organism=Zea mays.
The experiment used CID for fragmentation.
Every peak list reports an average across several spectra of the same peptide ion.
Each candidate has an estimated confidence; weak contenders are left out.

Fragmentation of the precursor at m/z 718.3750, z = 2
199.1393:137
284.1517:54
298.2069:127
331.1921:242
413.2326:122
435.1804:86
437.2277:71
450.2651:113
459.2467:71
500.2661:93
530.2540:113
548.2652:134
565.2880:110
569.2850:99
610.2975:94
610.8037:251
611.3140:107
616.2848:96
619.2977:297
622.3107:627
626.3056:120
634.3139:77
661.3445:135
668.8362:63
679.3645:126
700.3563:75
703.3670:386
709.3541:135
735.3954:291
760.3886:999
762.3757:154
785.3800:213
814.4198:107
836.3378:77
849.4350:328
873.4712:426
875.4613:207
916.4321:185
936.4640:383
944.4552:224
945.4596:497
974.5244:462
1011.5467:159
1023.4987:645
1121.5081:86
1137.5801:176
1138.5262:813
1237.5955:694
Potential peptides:
#1 VVVDSSNLGDFVGK	0.99
Chemical formula: C63H102N16O22
Intensity explained: 49%
Bond coverage: 10 of 13
From protein: Lon protease homolog, mitochondrial (LON2, P93648)
Protein's organism: Zea mays
Peak identities:
y4: 450.2651
y5: 565.2880
y6: 622.3107
y7: 735.3954
y8: 849.4350
y9: 936.4640
y10: 1023.4987
y11: 1138.5262
y12: 1237.5955
y12(2+): 619.2977
y13(2+): 668.8362
b2: 199.1393
b3: 298.2069
b4: 413.2326
b5: 500.2661
b8: 814.4198
y5-NH3: 548.2652
y11-NH3: 1121.5081
y12-H2O(2+): 610.2975
b6-H2O: 569.2850
precursor-H2O(2+): 709.3541